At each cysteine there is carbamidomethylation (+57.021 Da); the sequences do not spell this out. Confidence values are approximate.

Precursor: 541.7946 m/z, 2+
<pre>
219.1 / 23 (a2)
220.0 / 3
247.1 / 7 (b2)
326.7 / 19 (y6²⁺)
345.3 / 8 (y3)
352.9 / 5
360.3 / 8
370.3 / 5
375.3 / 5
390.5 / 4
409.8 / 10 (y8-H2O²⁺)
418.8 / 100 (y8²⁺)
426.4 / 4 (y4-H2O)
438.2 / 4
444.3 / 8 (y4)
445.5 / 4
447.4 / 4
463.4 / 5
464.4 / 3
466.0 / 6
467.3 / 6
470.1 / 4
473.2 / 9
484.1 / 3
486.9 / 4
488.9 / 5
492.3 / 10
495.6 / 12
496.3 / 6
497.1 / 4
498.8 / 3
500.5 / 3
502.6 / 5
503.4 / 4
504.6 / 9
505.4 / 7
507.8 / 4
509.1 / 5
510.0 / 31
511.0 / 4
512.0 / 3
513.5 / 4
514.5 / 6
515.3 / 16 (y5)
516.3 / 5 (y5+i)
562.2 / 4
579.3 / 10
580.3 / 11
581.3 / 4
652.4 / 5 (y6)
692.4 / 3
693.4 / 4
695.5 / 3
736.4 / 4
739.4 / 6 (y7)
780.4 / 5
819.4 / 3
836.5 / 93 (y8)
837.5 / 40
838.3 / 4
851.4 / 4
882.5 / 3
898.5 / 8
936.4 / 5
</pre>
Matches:
  M(+15.99)VPSHAVVAR 99%
Mods: oxidation on M1 | Chemical formula: C46H79N15O13S | Calculated monoisotopic mass: 1081.5702 Da | Explained intensity: 49% | Bond coverage: 6 of 9 | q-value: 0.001 | From protein: Serotransferrin (TF, Q29443) | Location: 268-277 | Protein's organism: Bos taurus | Measured neutral mass: 1081.575 Da | Cleavage: one end was not made by the enzyme | Residues the ladder does not order: M1-V2, V8-R10

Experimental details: The protease used was trypsin. Spectra were acquired by CID fragmentation; the instrument was LTQ Orbitrap Velos. Fragment tolerance: 0.5 m/z.